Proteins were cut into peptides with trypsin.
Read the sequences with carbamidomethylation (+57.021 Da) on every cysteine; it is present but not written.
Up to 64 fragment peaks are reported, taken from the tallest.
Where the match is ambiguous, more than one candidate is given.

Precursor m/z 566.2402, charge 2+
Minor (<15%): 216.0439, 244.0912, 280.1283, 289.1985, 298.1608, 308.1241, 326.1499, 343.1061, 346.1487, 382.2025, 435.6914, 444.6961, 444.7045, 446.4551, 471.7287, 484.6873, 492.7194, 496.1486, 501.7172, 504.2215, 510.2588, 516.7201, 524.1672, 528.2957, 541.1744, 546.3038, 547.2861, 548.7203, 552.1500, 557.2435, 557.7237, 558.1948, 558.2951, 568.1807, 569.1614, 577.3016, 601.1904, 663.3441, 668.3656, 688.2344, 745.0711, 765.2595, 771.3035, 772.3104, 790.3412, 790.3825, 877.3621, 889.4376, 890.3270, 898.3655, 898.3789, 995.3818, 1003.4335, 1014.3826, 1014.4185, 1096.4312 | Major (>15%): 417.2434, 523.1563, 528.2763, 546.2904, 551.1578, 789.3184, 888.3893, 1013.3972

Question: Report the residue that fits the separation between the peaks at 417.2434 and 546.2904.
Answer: A difference of 129.0470 is observed; it matches glutamate (E), residue mass 129.0426.

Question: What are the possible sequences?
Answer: {"ENVY[Phospho]EELR": "very high, 99%"}

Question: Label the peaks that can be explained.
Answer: 417.2434 [y3] | 546.2904 [y4] | 789.3184 [y5] | 888.3893 [y6] | 444.6961 [y6^2+] | 501.7172 [y7^2+] | 244.0912 [b2] | 528.2763 [y4-H2O] | 771.3035 [y5-H2O] | 435.6914 [y6-H2O^2+] | 492.7194 [y7-H2O^2+] | 568.1807 [b4-H2O] | 569.1614 [b4-NH3] | 557.2435 [p-H2O^2+] | 557.7237 [p-NH3^2+] | 343.1061 [int. VY[Phospho]] | 601.1904 [int. VY[Phospho]EE] | 216.0439 [Y(ph) immonium]